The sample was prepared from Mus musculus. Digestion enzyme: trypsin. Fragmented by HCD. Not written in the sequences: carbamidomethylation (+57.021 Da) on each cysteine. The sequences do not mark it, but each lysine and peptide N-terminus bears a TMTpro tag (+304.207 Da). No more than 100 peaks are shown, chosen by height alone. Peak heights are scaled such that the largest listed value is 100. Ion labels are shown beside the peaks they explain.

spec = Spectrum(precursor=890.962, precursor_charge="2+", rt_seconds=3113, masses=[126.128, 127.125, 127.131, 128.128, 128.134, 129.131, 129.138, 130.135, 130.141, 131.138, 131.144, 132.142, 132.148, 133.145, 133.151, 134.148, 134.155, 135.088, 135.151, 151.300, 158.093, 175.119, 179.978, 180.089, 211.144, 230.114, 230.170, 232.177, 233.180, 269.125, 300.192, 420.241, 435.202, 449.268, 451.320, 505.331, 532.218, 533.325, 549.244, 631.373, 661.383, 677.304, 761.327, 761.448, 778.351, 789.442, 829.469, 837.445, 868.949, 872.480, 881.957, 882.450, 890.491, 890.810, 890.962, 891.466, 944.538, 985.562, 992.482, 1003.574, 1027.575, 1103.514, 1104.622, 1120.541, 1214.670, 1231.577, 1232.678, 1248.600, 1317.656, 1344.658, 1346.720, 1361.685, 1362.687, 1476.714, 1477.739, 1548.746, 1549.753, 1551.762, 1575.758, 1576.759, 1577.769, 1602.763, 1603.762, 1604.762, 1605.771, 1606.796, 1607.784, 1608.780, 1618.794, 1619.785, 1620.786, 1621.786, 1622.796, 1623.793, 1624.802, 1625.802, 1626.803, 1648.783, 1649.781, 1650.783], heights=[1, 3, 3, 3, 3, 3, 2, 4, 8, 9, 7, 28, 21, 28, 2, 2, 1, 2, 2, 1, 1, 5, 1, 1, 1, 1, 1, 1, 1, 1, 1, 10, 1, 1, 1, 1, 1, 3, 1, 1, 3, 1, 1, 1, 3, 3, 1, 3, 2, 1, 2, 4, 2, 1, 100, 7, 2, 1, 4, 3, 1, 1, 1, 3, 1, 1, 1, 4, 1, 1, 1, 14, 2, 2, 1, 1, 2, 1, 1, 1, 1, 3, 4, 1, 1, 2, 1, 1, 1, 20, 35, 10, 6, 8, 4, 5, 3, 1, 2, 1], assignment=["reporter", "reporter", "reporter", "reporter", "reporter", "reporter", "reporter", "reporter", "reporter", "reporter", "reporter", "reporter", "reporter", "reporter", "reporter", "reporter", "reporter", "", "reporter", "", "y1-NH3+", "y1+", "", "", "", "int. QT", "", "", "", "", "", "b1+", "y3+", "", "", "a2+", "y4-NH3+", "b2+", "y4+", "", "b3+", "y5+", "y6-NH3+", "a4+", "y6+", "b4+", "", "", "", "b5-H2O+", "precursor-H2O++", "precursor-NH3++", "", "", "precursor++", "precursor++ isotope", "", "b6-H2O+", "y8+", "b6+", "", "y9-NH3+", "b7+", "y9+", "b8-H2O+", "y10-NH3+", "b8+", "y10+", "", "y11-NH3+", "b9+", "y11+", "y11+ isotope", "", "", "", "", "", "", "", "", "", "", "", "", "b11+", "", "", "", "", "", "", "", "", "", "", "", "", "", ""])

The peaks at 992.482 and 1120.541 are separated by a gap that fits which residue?
Gap 128.059: glutamine (Q), residue mass 128.059.

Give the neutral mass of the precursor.
Applying (m/z − 1.00728) × 2 yields 1779.909 Da.

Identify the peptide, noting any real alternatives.
DIQQTLTQNMER
Conf.: 99%

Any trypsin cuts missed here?
It has none.

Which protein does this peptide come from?
Exportin-5 (Xpo5, Q924C1), residues 177 to 188.

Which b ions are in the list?
b1, b2, b3, b4, b6, b7, b8, b9 and b11.